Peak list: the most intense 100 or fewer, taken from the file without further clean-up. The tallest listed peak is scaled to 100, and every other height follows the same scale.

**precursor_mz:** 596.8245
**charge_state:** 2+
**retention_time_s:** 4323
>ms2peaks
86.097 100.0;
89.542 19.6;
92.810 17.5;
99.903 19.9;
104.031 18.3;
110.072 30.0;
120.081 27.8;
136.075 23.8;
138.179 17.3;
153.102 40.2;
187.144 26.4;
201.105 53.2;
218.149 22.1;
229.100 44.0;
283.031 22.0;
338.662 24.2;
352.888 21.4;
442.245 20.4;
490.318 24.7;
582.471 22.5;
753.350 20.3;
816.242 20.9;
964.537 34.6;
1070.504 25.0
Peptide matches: {"PMFVVSTNVAK": "60%"}
Assigned peaks: 201.105 -> a2; 229.100 -> b2; 964.537 -> y9; 120.081 -> imm F; 218.149 -> y2

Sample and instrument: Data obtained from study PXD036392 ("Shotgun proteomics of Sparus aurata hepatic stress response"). Species: Sparus aurata. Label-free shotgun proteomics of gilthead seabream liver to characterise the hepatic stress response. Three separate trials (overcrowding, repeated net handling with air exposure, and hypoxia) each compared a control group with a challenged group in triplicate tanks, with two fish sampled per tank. Liver proteins extracted in urea/thiourea/CHAPS, cleaned up, SP3 digestion with Trypsin/LysC; 500 ng peptides on nanoLC (50 cm C18 EASY-Spray) coupled to Q Exactive, positive-mode DDA top-10 HCD, label-free. Conditions of this sample: material: liver; trial: net handling; time: 45 days. The enzyme used for digestion was trypsin. The mass spectrometer used for acquisition was Q Exactive.